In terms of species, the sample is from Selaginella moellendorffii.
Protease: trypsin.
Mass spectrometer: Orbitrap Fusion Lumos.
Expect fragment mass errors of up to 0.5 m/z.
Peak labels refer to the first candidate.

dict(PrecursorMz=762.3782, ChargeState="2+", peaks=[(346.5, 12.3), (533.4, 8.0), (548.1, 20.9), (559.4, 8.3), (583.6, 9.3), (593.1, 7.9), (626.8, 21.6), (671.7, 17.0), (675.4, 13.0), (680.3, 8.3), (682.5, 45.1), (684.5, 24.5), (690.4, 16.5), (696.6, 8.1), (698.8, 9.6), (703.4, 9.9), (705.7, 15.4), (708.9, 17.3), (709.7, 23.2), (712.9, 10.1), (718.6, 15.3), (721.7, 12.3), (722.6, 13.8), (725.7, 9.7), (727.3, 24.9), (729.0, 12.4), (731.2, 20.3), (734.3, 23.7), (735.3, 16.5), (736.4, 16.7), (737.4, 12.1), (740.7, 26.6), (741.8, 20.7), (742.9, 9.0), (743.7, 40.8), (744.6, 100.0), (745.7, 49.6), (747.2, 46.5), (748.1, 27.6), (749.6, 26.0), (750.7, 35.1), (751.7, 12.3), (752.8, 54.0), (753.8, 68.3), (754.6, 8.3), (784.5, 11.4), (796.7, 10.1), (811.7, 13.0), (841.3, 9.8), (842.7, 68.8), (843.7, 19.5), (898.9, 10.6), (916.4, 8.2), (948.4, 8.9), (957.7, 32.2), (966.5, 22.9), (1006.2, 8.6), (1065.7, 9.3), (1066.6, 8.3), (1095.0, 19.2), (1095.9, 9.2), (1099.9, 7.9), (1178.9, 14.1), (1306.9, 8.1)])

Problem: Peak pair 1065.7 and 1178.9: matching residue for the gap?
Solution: The residue matching the gap of 113.2 is leucine or isoleucine (L/I), residue mass 113.1.

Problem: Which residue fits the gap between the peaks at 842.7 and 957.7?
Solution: The gap amounts to 115.0; the matching residue is aspartate (D) at residue mass 115.0.

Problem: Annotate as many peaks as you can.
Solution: y4+ at 346.5, y9+ at 842.7, y10+ at 957.7, y11++ at 548.1, y12++ at 583.6, y14++ at 684.5, b7+ at 682.5, b11+ at 1065.7, b12+ at 1178.9, b14+ at 1306.9, prec-H2O++ at 753.8, y9+ iso1 at 843.7

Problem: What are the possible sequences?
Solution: {"GVDSAHDPSQALGAAK": "confident, 99%"}

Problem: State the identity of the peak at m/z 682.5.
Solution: m/z 682.5 is due to b7+, that is, the first 7 residues (GVDSAHD), charge 1+.

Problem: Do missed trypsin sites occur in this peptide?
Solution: No missed sites.